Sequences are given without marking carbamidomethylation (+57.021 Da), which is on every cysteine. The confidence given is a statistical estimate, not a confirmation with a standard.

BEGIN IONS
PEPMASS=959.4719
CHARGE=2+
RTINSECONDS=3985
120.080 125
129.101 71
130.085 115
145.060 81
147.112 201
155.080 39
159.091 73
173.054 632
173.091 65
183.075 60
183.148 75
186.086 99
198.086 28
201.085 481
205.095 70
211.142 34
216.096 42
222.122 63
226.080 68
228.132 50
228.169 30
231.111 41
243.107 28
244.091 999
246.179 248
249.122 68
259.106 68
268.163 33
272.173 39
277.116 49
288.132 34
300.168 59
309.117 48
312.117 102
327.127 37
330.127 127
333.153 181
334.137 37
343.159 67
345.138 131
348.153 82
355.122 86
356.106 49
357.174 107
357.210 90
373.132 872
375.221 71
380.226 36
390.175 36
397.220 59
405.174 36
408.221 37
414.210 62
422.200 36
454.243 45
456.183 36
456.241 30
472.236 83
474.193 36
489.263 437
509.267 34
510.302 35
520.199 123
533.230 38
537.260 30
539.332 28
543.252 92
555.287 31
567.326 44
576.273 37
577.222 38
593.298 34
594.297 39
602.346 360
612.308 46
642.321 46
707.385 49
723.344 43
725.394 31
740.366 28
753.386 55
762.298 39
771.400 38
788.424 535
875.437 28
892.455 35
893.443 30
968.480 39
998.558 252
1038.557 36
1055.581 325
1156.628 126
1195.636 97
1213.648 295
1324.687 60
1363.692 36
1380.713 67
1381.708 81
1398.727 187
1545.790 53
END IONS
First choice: [Carbamyl]-EAEFGQGTGPIWLNEVK
Match confidence: 0.99
Calculated monoisotopic mass: 1916.9268 Da; Protein: Scavenger receptor cysteine-rich type 1 protein M130 (CD163, Q86VB7); Location: 981-997; Protein's organism: Homo sapiens; Order not shown by the fragments: P10-I11
Ions assigned: 120.080 (imm F); 129.101 (y1-18); 130.085 (y1-17); 145.060 (a1); 147.112 (y1); 155.080 (GP internal); 159.091 (imm W); 173.054 (b1); 173.091 (AE-28 internal); 183.075 (AE-18 internal); 183.148 (PI-28 internal); 186.086 (GQ internal); 201.085 (AE internal); 205.095 (FG internal); 211.142 (PI internal); 216.096 (a2); 226.080 (b2-18); 228.132 (LN internal); 228.169 (y2-18); 243.107 (GQG internal); 244.091 (b2); 246.179 (y2); 249.122 (EF-28 internal); 259.106 (EF-18 internal); 268.163 (GPI internal); 272.173 (IW-28 internal); 277.116 (EF internal); 300.168 (IW internal); 333.153 (FGQ internal); 334.137 (EFG internal); 343.159 (NEV internal); 345.138 (a3); 348.153 (AEF internal); 355.122 (b3-18); 357.174 (LNE internal); 357.210 (y3-18); 373.132 (b3); 375.221 (y3); 390.175 (FGQG internal); 397.220 (PIW internal); 405.174 (AEFG internal); 414.210 (WLN internal); 454.243 (GPIW internal); 456.241 (LNEV internal); 472.236 (y4-17); 489.263 (y4); 510.302 (PIWL internal); 520.199 (b4); 543.252 (WLNE internal); 577.222 (b5); 602.346 (y5); 753.386 (PIWLNE internal); 762.298 (b7); 771.400 (y6-17); 788.424 (y6); 998.558 (y8); 1038.557 (y9-17); 1055.581 (y9); 1156.628 (y10); 1195.636 (y11-18); 1213.648 (y11); 1324.687 (y12-17); 1380.713 (y13-18); 1381.708 (y13-17); 1398.727 (y13); 1545.790 (y14)

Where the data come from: Sample: Homo sapiens. Sample conditions: clinical group: histologically normal; time: adult; material: monocytes; extract: basic reversed-phase peptide fractionation; method: basic reversed-phase fractionation, LTQ Orbitrap Elite; fraction: 10. Proteolysis was carried out with trypsin. Method used for fragmentation: HCD.